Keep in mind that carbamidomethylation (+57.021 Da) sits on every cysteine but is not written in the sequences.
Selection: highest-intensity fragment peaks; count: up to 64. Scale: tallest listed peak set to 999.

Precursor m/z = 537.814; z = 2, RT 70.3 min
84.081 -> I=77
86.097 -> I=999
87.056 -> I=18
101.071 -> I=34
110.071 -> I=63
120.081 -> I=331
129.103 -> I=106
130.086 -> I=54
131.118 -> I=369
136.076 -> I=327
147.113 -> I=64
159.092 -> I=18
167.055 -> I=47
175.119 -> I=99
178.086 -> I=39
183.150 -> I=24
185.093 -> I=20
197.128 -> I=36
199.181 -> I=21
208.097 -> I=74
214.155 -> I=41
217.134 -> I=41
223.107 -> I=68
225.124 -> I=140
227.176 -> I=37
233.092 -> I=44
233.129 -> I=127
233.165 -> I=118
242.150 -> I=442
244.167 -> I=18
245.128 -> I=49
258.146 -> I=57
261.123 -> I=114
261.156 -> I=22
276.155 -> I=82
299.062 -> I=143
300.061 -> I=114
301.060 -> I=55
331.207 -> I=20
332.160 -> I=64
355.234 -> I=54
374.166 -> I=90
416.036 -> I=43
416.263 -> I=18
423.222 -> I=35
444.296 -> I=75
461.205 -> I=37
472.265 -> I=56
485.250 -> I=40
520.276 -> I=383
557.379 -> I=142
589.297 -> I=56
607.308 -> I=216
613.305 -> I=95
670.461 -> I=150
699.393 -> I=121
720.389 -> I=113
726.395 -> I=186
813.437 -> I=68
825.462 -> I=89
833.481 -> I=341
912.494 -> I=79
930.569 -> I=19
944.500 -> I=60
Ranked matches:
1. LQLLSPFEK (confidence 99%)
Bond coverage: 7 of 8 | Order not shown by the fragments: L1-Q2
Peak assignments: y1 147.113, y2 276.155, y3 423.222, y4 520.276, y5 607.308, y6 720.389, y7 833.481, b2 242.150, b3 355.234, y1-H2O 129.103, y1-NH3 130.086, y2-H2O 258.146, y5-H2O 589.297, y8-NH3 944.500, y8-H2O++ 472.265, b2-NH3 225.124, a2 214.155, internal SP 185.093, internal LL-CO 199.181, internal PF-CO 217.134, internal LL 227.176, internal PF 245.128, internal SPF 332.160, internal SPFE 461.205, K-NH3 immonium 84.081, L/I immonium 86.097, Q immonium 101.071, F immonium 120.081

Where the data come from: Species sampled: Dreissena polymorpha. The sample was digested using trypsin. Instrument used: Q Exactive.